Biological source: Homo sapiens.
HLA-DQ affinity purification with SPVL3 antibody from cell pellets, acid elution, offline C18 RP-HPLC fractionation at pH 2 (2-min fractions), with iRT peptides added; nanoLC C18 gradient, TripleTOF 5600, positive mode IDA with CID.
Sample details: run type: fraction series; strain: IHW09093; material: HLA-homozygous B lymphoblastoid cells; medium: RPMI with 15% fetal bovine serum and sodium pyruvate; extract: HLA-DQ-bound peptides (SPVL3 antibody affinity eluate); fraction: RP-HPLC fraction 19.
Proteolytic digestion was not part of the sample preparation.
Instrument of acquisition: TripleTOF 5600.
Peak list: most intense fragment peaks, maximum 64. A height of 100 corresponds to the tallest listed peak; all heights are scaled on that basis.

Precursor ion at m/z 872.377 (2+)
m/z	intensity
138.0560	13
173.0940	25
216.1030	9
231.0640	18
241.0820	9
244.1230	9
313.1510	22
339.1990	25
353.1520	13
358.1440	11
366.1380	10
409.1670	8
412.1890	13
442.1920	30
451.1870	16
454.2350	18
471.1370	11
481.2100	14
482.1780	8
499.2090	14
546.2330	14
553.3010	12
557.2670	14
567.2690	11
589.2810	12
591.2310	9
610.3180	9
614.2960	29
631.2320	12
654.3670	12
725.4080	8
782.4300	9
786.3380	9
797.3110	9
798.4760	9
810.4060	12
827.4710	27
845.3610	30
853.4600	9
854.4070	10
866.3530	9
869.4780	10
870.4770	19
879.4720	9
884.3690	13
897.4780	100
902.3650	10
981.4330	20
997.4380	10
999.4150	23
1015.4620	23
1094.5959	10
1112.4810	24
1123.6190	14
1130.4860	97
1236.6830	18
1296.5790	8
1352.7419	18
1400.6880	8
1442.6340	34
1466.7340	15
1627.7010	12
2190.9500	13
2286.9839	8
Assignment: MPESEGPSSLDPSQEGP - 0.90
Explained intensity: 35%; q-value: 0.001; Organism: Homo sapiens; Observed mass: 1742.739 Da; Order not shown by the fragments: M1-E3, S4-G6, P7-S9, P12-Q14, G16-P17
Fragment ions:
| m/z | ion |
|---|---|
| 173.0940 | y2 |
| 313.1510 | int(PSQ) |
| 358.1440 | b3 |
| 412.1890 | y4-H2O |
| 499.2090 | y5-H2O |
| 614.2960 | y6 |
| 631.2320 | b6 |
| 797.3110 | b8-H2O |
| 884.3690 | b9-H2O |
| 902.3650 | b9 |
| 997.4380 | b10-H2O |
| 999.4150 | y10-NH3 |
| 1015.4620 | b10 |
| 1112.4810 | b11-H2O |
| 1130.4860 | b11 |
| 1296.5790 | b13-H2O |
| 1442.6340 | b14 |